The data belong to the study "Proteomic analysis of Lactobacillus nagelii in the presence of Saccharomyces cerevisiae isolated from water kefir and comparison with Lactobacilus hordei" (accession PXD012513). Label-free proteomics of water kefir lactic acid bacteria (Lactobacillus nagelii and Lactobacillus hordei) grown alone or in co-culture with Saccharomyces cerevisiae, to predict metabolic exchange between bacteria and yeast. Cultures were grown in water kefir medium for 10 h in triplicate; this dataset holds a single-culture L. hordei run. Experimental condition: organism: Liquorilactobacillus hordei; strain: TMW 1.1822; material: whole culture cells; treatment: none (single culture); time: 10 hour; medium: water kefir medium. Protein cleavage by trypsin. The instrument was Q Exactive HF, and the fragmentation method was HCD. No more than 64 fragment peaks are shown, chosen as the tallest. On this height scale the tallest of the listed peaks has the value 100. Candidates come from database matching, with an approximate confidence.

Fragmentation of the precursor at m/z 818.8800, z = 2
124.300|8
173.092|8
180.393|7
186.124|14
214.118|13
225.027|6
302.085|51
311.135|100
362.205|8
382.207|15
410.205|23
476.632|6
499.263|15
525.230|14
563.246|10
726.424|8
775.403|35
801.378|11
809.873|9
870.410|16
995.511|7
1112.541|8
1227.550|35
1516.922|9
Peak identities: b3 311.135 | y3 362.205 | a4 382.207 | b4 410.205 | y4 499.263 | b5 525.230 | prec-H2O++ 809.873 | y7 870.410 | y9 1112.541 | y10 1227.550
Shortlist:
* (pyro)-QAQVDELNQEHTNK (90%)
Elemental formula: C67H105N21O27
Calculated monoisotopic mass: 1635.7489 Da
Precursor error: -2.1 ppm
Share of listed intensity explained: 56%
Cleavages seen: 6 of 13
Protein's organism: Liquorilactobacillus hordei
Neutral mass: 1635.745 Da
Stretches of unproven order: Q1-Q3, E6-L7, N8-E10, T12-K14